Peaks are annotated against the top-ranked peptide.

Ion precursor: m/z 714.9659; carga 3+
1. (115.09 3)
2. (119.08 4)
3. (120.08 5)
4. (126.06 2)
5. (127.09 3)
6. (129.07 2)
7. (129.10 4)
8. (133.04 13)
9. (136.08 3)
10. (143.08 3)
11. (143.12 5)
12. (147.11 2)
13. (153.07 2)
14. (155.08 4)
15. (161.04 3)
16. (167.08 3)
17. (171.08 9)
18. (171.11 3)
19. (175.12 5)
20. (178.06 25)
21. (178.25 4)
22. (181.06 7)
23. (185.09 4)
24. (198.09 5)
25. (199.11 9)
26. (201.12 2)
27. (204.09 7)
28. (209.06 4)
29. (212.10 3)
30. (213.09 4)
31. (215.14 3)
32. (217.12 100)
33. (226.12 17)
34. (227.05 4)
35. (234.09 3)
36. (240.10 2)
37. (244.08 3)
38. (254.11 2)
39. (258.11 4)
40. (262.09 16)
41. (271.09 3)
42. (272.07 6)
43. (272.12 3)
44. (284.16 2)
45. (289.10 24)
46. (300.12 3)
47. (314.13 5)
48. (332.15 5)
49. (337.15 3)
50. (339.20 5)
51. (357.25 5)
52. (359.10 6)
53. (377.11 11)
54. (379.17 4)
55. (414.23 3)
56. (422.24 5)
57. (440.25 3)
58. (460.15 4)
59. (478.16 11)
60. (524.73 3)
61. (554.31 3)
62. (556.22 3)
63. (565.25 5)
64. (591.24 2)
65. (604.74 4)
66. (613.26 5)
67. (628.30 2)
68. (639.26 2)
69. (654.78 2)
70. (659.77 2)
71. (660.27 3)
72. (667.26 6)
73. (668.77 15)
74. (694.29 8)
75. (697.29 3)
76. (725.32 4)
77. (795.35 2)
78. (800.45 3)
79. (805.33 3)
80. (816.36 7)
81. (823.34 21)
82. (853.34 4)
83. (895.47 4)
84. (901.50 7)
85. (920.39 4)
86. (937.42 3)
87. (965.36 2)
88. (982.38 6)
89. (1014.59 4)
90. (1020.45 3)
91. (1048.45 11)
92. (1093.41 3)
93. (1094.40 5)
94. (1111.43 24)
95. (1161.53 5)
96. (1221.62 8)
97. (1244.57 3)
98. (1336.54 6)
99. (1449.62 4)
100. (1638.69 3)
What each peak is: {"217.12": "y2", "332.15": "y3", "289.10": "b2", "667.26": "b6", "853.34": "b7", "982.38": "b8", "1111.43": "b9", "556.22": "b9^2", "604.74": "b10^2", "1336.54": "b11", "668.77": "b11^2", "1449.62": "b12", "725.32": "b12^2", "199.11": "y2-18", "314.13": "y3-18", "271.09": "b2-18", "272.07": "b2-17", "965.36": "b8-17", "1093.41": "b9-18", "1094.40": "b9-17", "659.77": "b11-18^2", "660.27": "b11-17^2", "133.04": "a1", "167.08": "int. PS-18", "185.09": "int. PS", "213.09": "int. DP", "215.14": "int. IT", "226.12": "int. QP", "234.09": "int. TC[Carbamidomethyl]-28", "244.08": "int. TC[Carbamidomethyl]-18", "262.09": "int. TC[Carbamidomethyl]", "339.20": "int. PQI", "359.10": "int. C[Carbamidomethyl]TD-18", "377.11": "int. C[Carbamidomethyl]TD", "379.17": "int. PSGH", "440.25": "int. PQIT", "478.16": "int. TC[Carbamidomethyl]TD", "565.25": "int. PSGHW", "694.29": "int. PSGHWE"}
Top hit: C[Carbamidomethyl]QPSGHWEEPQITC[Carbamidomethyl]TDPT 99%
PTMs: carbamidomethylation on C1 and carbamidomethylation on C14; Mass error: -1.1 ppm; Backbone bonds with an ion: 10 of 17; Measured neutral mass: 2141.876 Da; Specificity: one end was not made by the enzyme

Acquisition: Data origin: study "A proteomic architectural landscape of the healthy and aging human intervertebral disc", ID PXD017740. Organism(s): Homo sapiens. Pulverised disc tissue extracted with 4M GuHCl, ethanol precipitated, reduced/alkylated, trypsin/LysC digested, high-pH reversed-phase fractionated into 4 fractions; nanoLC C18 50 cm, Orbitrap Fusion Lumos, positive DDA, HCD, label-free MaxQuant LFQ. Sample conditions: material: intervertebral disc; extract: 4M guanidine hydrochloride extract, tryptic peptides; fraction: high pH reversed-phase fraction 2. The protease here was trypsin. Data were collected with HCD fragmentation on Orbitrap Fusion Lumos.